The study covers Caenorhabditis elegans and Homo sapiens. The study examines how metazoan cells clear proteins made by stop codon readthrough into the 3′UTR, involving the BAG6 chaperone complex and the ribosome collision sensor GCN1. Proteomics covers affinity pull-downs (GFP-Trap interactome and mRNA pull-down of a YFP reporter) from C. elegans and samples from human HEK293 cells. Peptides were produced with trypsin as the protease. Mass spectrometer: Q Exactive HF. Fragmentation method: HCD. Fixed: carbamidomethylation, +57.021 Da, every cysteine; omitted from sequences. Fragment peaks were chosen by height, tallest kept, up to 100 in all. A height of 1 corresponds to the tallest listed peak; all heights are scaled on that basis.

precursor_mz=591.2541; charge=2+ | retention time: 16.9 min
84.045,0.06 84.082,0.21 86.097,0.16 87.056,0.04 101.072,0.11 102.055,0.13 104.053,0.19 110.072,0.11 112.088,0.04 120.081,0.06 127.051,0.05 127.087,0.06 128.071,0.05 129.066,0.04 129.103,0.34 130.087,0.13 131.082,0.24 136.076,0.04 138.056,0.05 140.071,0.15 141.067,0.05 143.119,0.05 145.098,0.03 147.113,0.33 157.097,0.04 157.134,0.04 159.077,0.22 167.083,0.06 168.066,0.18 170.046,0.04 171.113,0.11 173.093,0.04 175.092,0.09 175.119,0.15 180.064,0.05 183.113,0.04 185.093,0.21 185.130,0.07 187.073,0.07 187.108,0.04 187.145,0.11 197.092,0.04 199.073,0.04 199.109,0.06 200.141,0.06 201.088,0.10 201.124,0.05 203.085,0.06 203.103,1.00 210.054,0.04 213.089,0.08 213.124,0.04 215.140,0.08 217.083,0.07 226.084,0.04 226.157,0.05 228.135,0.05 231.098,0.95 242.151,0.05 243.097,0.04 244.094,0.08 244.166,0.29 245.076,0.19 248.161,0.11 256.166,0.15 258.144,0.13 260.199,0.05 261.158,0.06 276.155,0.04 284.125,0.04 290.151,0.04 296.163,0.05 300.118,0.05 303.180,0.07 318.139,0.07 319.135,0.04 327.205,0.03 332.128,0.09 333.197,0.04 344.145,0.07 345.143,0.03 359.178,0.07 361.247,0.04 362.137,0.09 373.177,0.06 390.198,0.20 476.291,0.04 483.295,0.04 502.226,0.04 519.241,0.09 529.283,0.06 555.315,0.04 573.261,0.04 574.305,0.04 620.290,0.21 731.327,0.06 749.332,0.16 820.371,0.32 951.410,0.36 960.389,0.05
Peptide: TEMAETENEK (confidence 99%)
Modified residues: none
Precursor mass error: +1.6 ppm
Bonds covered: 8 of 9
Protein: Calcium-transporting ATPase (sca-1, G5EEK8)
Protein's organism: Caenorhabditis elegans
Precursor neutral mass: 1180.494 Da
Residues whose order the peaks leave open: T1-E2
Peaks accounted for: y1 147.113, y2 276.155, y3 390.198, y4 519.241, y5 620.290, y6 749.332, y7 820.371, y8 951.410, b2 231.098, b3 362.137, y1-H2O 129.103, y1-NH3 130.087, y2-H2O 258.144, y6-H2O 731.327, b2-H2O 213.089, a2 203.103, AE-CO internal 173.093, MA-CO internal 175.092, AE internal 201.088, MA internal 203.085, EN-H2O internal 226.084, EN internal 244.094, EMA internal 332.128, TEN internal 345.143, immonium E-H2O 84.045, immonium K-NH3 84.082, immonium N 87.056, immonium E 102.055, immonium M 104.053